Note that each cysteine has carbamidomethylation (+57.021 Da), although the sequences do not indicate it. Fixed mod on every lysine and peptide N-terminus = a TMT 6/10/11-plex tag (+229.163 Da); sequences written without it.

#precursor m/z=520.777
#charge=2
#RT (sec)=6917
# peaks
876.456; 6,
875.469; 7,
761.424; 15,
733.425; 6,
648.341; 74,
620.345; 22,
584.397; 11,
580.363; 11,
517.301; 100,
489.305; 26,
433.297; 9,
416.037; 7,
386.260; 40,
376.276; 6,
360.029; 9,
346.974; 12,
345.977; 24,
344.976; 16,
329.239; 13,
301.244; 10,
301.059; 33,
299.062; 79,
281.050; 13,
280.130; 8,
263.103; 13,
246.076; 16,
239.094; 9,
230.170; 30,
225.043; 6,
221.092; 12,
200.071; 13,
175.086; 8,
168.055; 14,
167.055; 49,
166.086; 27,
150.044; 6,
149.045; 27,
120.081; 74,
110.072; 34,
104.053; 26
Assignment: VGMMLNF (confidence 0.99)
Mods: only the fixed ones
Elemental formula: C44[13C]4H78N9[15N]O11S2
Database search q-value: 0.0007
Neutral mass: 1039.539 Da
Specificity: one end was not made by the enzyme
Residues whose order the peaks leave open: none
Peak assignments: 104.05 is imm(M), 120.08 is imm(F), 166.09 is y1, 230.17 is whole tag, 263.10 is y2-NH3, 280.13 is y2, 301.24 is a1, 329.24 is b1, 386.26 is b2, 489.31 is a3, 517.30 is b3, 620.35 is a4, 648.34 is b4, 761.42 is b5, 875.47 is b6

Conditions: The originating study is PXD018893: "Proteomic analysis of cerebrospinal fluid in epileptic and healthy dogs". Organism of origin: Canis lupus familiaris. Recorded for this sample: material: cerebrospinal fluid. Peptides were produced with trypsin as the protease. The mass spectrometer used for acquisition was Q Exactive Plus.